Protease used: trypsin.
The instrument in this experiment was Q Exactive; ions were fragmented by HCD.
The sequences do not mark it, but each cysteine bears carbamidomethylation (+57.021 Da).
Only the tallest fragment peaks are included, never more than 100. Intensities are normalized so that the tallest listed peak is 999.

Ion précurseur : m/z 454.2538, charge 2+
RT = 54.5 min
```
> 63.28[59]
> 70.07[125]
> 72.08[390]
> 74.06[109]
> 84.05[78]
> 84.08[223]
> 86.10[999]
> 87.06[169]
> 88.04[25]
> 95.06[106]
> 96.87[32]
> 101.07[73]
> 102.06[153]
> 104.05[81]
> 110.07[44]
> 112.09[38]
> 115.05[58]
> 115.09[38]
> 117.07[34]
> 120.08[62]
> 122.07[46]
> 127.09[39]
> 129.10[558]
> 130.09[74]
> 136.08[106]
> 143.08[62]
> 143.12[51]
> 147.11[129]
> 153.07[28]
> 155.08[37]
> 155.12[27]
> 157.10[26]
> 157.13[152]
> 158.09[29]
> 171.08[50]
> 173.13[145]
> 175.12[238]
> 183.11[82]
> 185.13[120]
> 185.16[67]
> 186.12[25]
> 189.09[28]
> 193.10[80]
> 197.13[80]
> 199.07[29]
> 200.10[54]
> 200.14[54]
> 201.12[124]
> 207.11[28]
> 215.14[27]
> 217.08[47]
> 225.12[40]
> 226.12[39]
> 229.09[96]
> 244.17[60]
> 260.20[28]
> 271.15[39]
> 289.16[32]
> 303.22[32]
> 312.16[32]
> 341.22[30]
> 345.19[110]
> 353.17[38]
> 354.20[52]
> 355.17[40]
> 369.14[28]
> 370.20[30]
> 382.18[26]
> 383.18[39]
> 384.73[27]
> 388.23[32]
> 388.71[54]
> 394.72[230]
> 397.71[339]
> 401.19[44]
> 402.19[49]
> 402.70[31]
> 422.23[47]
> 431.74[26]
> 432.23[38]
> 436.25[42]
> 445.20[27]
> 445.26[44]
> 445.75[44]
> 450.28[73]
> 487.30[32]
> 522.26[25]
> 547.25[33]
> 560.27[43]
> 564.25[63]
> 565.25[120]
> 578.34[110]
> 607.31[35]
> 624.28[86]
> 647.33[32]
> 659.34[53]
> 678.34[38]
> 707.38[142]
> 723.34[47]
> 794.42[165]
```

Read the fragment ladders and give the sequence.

The 2+ precursor at m/z 454.2538 corresponds to a neutral mass of 906.493 Da.

We read the y series from the C-terminus, starting from water plus a proton (19.018):
y1 175.12: +156.10 = R
y2 303.22: +128.10 = K
y3 450.28: +147.06 = F
y4 578.34: +128.06 = Q
y5 707.38: +129.04 = E
y6 794.42: +87.04 = S
MH+ - last y ion: 113.08 = L/I

Record: peptide LSEQFKR, matched; mass 906.492 Da, calculated. The steps do not tell L from I, so the letters chosen there are not shown by the ladders.

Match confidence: secure
Ion assignments: imm L/I (86.10) | y(6)^2+ (397.71) | y(1) (175.12) | imm K-NH3 (84.08) | y(6) (794.42) | imm E (102.06) | a(2) (173.13) | y(5) (707.38) | b(2) (201.12) | y(4) (578.34) | y(5)-H2O^2+ (345.19) | b(2)-H2O (183.11) | imm E-H2O (84.05) | y(3) (450.28) | imm Q (101.07) | imm F (120.08) | y(5)^2+ (354.20) | imm R-NH3 (112.09) | y(2) (303.22) | b(3)-H2O (312.16) | y(1)-NH3 (158.09)